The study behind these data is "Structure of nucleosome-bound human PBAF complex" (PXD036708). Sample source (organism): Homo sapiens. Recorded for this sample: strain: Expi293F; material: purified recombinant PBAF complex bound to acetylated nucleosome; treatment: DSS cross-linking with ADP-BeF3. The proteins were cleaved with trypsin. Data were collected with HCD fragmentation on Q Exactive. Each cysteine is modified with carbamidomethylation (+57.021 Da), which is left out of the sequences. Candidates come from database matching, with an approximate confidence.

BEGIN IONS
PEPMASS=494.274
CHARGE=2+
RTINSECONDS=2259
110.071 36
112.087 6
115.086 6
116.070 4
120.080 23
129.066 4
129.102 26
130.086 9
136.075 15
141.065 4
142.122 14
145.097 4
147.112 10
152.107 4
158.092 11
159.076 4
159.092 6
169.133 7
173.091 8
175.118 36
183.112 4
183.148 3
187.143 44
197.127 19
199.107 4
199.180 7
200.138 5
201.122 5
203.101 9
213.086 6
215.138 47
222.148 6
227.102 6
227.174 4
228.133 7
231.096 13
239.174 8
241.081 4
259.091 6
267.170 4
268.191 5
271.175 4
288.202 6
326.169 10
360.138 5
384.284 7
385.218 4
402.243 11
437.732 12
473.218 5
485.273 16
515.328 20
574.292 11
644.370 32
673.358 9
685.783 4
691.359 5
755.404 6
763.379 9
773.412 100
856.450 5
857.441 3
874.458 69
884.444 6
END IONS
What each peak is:
- y1, 175.12
- y2, 288.20
- y3, 402.24
- y4, 515.33
- y5, 644.37
- y6, 773.41
- y7, 874.46
- y7++, 437.73
- b2, 215.14
- b4, 473.22
- y1-NH3, 158.09
- y2-NH3, 271.18
- y3-NH3, 385.22
- y6-H2O, 755.40
- y7-H2O, 856.45
- y7-NH3, 857.44
- b2-H2O, 197.13
- b3-H2O, 326.17
- a2, 187.14
- parent-H2O++, 485.27
- internal LN-CO, 200.14
- internal TE-CO, 203.10
- internal TE-H2O, 213.09
- internal LN, 228.13
- internal TE, 231.10
- internal EE-H2O, 241.08
- internal EE, 259.09
- internal TEE, 360.14
- imm(R-NH3), 112.09
Leading candidate: ITEELNLR (99%)
PTMs: none | Matched intensity: 64% | Precursor neutral mass: 986.533 Da | Order taken from the database: none